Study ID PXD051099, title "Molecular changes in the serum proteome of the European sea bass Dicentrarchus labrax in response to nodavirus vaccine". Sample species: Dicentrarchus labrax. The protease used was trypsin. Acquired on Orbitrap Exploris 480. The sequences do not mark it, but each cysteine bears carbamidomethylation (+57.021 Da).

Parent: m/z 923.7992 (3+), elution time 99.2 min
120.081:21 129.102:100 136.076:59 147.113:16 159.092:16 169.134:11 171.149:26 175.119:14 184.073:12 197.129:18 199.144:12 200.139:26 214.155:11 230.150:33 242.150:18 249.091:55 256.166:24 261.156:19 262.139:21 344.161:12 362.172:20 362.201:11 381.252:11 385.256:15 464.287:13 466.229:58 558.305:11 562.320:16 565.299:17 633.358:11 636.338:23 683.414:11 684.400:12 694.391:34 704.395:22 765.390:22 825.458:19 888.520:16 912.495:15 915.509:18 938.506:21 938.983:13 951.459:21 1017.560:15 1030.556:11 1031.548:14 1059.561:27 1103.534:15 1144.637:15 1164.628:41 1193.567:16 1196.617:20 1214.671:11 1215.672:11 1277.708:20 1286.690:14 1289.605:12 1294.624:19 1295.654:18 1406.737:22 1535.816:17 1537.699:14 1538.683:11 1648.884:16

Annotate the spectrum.
y1 147.113 | y2 262.139 | y4 466.229 | y5 565.299 | y6 636.338 | y7 765.390 | y8 951.459 | y10 1193.567 | y11 1294.624 | y13 1537.699 | b2 249.091 | b3 362.172 | b5 558.305 | y1-H2O 129.102 | b3-H2O 344.161 | b8-H2O 825.458 | b11-H2O 1214.671 | internal PVIA 381.252 | F immonium 120.081 | Y immonium 136.076 | W immonium 159.092 | b11-H2O iso1 1215.672

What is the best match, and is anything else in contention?
M(ox)TLPVIATIYLDQTNQWEAVGFDK
Probability correct: 99%
Probable co-eluting peptide: AKLQEIFEAIAASITKN/2 at m/z 924.02, with b2 200.139 | y2 261.156 | y3 362.201 | y5 562.320 | y6 633.358 | b6 683.414 | y7 704.395 | y9 888.520 | y10 1017.560 | b9 1030.556 | y11 1164.628 | y12 1277.708